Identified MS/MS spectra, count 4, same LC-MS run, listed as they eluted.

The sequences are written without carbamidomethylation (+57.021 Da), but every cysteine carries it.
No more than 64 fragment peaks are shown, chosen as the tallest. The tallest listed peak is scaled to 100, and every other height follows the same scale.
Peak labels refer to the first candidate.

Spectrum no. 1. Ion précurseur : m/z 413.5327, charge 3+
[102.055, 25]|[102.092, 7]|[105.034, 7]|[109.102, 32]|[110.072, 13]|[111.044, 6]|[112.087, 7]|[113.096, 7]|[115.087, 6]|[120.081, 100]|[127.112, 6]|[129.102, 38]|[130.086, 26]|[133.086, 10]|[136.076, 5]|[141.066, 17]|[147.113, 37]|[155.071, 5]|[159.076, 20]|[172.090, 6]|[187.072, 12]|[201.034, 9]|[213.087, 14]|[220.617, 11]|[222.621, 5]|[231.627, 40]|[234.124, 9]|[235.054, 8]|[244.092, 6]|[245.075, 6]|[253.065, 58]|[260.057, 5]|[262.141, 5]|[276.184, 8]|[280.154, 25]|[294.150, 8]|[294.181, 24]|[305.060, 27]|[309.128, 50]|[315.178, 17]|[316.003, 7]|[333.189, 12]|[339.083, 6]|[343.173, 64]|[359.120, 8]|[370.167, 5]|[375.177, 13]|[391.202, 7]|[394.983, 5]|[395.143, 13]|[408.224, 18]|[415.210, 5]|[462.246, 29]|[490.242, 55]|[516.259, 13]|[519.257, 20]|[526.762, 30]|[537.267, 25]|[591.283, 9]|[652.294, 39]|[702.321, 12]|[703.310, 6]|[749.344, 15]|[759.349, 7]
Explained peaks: y1 147.113; y2 294.181; y3 408.224; y4 537.267; y5 652.294; y6 749.344; y6(2+) 375.177; y8(2+) 526.762; y9(2+) 591.283; b2 187.072; b3 343.173; b3(2+) 172.090; b4 490.242; b5(2+) 294.150; b6 702.321; y1-H2O 129.102; y1-NH3 130.086; y3-NH3 391.202; y4-H2O 519.257; a2 159.076; a3 315.178; a4 462.246; internal-PD 213.087; internal-EN 244.092; internal-DE 245.075; internal-DEN 359.120; internal-RFPD 516.259; imm E 102.055; imm R-NH3 112.087; imm F 120.081
Likeliest peptide: GERFPDENFK, probability 0.99
Organism: Homo sapiens
Order taken from the database: none

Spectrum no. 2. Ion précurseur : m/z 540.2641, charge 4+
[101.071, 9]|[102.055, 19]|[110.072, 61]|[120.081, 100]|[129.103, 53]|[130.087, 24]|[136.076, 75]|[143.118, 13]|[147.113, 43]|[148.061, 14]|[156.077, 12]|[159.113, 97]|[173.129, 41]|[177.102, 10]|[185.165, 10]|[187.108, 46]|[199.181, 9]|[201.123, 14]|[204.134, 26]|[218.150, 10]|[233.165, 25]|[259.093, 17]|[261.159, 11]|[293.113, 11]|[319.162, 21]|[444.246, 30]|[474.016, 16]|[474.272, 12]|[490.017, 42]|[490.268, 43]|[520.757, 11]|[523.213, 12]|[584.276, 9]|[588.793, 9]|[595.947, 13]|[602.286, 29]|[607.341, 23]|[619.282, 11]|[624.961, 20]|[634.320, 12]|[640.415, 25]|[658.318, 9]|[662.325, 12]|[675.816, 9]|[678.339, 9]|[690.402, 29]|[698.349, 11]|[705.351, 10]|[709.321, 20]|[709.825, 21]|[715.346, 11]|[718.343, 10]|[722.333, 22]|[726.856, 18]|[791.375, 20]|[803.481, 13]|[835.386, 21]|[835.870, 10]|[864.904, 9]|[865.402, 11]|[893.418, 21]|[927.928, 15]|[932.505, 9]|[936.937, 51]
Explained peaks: y1 147.113; y2 204.134; y3 319.162; y5 584.276; y10(2+) 588.793; y11(2+) 662.325; y12(2+) 726.856; y13(2+) 791.375; y14(2+) 864.904; y15(2+) 893.418; y15(3+) 595.947; y16(2+) 936.937; y16(3+) 624.961; b2 187.108; b8 835.386; y1-H2O 129.103; y1-NH3 130.087; y12-NH3(2+) 718.343; y16-H2O(2+) 927.928; a2 159.113; internal-EE 259.093; imm Q 101.071; imm E 102.055; imm H 110.072; imm F 120.081; y14(2+) isotope 865.402
Likeliest peptide: VSVSGFEEFHRAVEQHN[+0.9840]GK, probability 0.98
Organism: Homo sapiens
Order taken from the database: V1-S2, H10-E14, Q15-H16

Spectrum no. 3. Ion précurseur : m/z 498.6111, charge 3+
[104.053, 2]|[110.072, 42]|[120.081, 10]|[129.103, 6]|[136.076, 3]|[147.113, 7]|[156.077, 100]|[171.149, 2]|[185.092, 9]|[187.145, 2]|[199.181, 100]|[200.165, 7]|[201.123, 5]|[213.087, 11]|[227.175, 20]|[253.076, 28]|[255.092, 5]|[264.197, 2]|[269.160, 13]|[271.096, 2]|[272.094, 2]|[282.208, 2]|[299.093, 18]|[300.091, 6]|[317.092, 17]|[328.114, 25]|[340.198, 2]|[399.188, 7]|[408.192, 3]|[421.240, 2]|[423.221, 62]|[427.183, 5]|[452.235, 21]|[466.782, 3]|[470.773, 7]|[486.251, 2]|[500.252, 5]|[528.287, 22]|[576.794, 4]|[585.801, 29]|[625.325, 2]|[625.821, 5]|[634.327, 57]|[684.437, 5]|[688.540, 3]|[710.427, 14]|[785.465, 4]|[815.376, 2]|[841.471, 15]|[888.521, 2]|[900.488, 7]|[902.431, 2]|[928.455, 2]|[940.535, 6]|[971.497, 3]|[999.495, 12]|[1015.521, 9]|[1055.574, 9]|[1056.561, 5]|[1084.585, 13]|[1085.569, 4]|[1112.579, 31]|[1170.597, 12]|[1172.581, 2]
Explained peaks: y1 156.077; y2 269.160; y3 340.198; y6 710.427; y7 841.471; y7(2+) 421.240; y8 940.535; y8(2+) 470.773; y9 1055.574; y9(2+) 528.287; y10 1170.597; y10(2+) 585.801; y11(2+) 634.327; y11(3+) 423.221; b2 227.175; y10-H2O(2+) 576.794; y11-H2O(2+) 625.325; a2 199.181; internal-PD-CO 185.092; internal-PD 213.087; internal-PDD 328.114; internal-PDDV 427.183; imm M 104.053; imm H 110.072
Likeliest peptide: LIPDDVMTRLALH, probability 0.99
Organism: Homo sapiens
Order taken from the database: T8-L10

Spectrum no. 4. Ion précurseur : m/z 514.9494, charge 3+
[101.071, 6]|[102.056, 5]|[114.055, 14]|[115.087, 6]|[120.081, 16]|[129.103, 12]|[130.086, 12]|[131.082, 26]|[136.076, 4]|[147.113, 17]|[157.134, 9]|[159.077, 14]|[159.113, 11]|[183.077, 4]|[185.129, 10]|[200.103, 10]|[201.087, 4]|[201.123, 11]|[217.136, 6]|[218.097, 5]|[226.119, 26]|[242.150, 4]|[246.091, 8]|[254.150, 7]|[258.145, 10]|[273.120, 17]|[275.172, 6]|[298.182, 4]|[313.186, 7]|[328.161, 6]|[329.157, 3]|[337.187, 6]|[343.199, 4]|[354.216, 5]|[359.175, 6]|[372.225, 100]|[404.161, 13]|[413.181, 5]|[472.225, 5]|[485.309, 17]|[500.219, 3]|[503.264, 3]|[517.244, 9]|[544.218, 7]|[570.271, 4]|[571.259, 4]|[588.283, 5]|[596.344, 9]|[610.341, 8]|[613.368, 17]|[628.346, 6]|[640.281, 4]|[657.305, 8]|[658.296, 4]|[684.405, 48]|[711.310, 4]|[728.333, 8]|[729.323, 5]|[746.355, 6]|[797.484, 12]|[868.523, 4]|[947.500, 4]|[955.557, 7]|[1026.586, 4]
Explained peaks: y1 147.113; y2 275.172; y3 372.225; y4 485.309; y5 613.368; y6 684.405; y7 797.484; y8 868.523; y9 955.557; y10 1026.586; b2 159.077; b3 273.120; b4 404.161; b5 517.244; b6 588.283; b8 746.355; y1-H2O 129.103; y1-NH3 130.086; y2-NH3 258.145; y3-H2O 354.216; y5-NH3 596.344; b5-NH3 500.219; b6-H2O 570.271; b6-NH3 571.259; b7-H2O 657.305; b8-H2O 728.333; b8-NH3 729.323; a2 131.082; internal-IA-CO 157.134; internal-IA 185.129; internal-AQ 200.103; internal-NM-CO 218.097; internal-PQ 226.119; internal-QI 242.150; internal-NM 246.091; internal-LAQ 313.186; internal-IASA 343.199; internal-NMI 359.175; imm Q 101.071
Likeliest peptide: SANMIASALAQIPQK, probability 0.99
Order taken from the database: S1-A2

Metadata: Sample origin: Homo sapiens. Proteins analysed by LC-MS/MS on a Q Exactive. Conditions of this sample: method: Q Exactive, LC-MS/MS. Note that fragmentation was by HCD.